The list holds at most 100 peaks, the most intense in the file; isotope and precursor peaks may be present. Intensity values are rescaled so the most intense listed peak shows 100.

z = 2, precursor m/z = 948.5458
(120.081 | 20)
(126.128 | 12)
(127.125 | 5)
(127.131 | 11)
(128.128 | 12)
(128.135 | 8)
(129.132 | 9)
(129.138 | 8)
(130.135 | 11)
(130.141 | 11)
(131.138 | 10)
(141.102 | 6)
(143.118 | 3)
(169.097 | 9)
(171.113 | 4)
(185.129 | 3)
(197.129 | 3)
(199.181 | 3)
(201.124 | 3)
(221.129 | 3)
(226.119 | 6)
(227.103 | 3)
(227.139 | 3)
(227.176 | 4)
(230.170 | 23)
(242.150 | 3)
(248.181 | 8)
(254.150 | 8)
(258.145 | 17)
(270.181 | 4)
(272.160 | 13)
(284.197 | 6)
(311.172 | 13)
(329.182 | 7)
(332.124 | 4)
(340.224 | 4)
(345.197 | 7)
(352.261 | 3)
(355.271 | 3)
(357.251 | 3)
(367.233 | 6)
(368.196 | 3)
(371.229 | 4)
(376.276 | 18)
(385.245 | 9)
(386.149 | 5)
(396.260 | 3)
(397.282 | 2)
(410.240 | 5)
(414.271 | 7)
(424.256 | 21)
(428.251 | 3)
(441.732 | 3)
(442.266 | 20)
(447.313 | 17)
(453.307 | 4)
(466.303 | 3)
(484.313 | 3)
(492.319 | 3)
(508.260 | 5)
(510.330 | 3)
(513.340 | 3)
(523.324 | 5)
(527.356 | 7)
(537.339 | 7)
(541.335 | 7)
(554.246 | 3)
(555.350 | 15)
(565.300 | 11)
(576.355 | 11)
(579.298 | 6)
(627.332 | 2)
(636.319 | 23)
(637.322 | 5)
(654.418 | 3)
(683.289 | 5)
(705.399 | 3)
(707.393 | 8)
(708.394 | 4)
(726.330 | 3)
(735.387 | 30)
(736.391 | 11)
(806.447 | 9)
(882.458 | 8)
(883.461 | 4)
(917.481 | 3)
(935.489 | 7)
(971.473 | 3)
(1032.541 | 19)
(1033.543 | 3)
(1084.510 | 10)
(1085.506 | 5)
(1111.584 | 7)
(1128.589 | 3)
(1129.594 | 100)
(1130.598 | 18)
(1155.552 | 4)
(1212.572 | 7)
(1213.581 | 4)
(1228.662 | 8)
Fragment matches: tag reporter at 126.13 | tag reporter at 127.13 | tag reporter at 127.13 | tag reporter at 128.13 | tag reporter at 128.14 | tag reporter at 129.13 | tag reporter at 129.14 | tag reporter at 130.14 | tag reporter at 130.14 | tag reporter at 131.14 | a2+ at 143.12 | b2+ at 171.11 | int. AL at 185.13 | int. VP at 197.13 | int. II-CO at 199.18 | int. IS at 201.12 | int. PE at 227.10 | int. II at 227.18 | cleaved tag at 230.17 | int. ISA-H2O at 254.15 | int. ISA at 272.16 | b3+ at 284.20 | b4+ at 371.23 | y1+ at 376.28 | int. IISA at 385.25 | int. ALLV at 397.28 | a5+ at 414.27 | b5-H2O+ at 424.26 | b5+ at 442.27 | y2+ at 447.31 | a6+ at 527.36 | b6-H2O+ at 537.34 | int. PPETE at 554.25 | b6+ at 555.35 | y8++ at 565.30 | y3+ at 576.36 | int. PPETEE at 683.29 | y4+ at 705.40 | y5+ at 806.45 | y6-H2O+ at 917.48 | y6+ at 935.49 | y7+ at 1032.54 | y7+ iso1 at 1033.54 | y8-H2O+ at 1111.58 | y8+ at 1129.59 | y8+ iso1 at 1130.60 | y9+ at 1228.66
Candidates: {"GIISALLVPPETEEAK(tmt)": "99%"}
Modifications: a TMT 6/10/11-plex tag on K16
Formula: C83[13C]4H147N18[15N]O27
Theoretical neutral mass: 1895.0818 Da
Precursor mass error: -2.5 ppm
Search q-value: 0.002

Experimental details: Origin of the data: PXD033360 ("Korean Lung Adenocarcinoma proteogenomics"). The sample was taken from Homo sapiens. Sample conditions: material: lung tissue; clinical group: never-smoker lung adenocarcinoma without EGFR or ALK alteration; extract: tryptic peptides, high-pH reversed-phase fraction, global proteome; fraction: 15. Enzymatic digestion was performed using trypsin. Mass spectrometer Q Exactive, fragmentation HCD.